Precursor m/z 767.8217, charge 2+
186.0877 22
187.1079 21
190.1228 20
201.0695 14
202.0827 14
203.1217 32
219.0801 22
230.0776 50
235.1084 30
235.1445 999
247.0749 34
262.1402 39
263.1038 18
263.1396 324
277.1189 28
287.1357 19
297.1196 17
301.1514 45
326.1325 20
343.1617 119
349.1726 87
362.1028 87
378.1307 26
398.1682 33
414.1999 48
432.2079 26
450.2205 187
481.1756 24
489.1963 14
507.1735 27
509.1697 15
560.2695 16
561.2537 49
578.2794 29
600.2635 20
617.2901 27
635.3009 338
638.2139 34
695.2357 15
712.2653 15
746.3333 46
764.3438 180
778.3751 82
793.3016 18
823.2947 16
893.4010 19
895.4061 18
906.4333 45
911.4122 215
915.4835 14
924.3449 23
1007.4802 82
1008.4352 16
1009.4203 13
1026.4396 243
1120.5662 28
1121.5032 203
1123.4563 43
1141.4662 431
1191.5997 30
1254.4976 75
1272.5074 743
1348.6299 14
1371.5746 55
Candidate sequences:
1) YVMDDFEGQTSDK (firm, 99%)
Mods: none | Elemental formula: C65H95N15O26S | Calculated monoisotopic mass: 1533.6293 Da | Bond coverage: 11 of 12 | Protein: Methionine--tRNA ligase, cytoplasmic (MES1, P00958) | Protein's organism: Saccharomyces cerevisiae
Fragment assignments: {"235.1445": "a2", "1272.5074": "y11", "1141.4662": "y10", "635.3009": "y6", "263.1396": "b2", "1026.4396": "y9", "911.4122": "y8", "450.2205": "y4", "764.3438": "y7", "349.1726": "y3", "362.1028": "MDD internal", "1254.4976": "y11-H2O", "1371.5746": "y12", "561.2537": "y5-NH3", "746.3333": "y7-H2O", "1123.4563": "y10-H2O", "262.1402": "y2", "247.0749": "MD internal", "235.1084": "DF-CO internal", "578.2794": "y5", "277.1189": "FE internal", "617.2901": "y6-H2O", "507.1735": "DDFE internal", "432.2079": "y4-H2O", "378.1307": "DDF internal", "219.0801": "MD-CO internal", "186.0877": "GQ internal", "893.4010": "y8-H2O", "287.1357": "GQT internal", "263.1038": "DF internal", "1008.4352": "y9-H2O", "560.2695": "y5-H2O", "509.1697": "MDDF internal", "1009.4203": "y9-NH3"}

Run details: Organism(s): Saccharomyces cerevisiae. The sample: material: affinity pull-down eluate. The digestion used trypsin. The measurements were made on Orbitrap Fusion Lumos. Charge deconvolution was applied to those fragments whose charge was readable.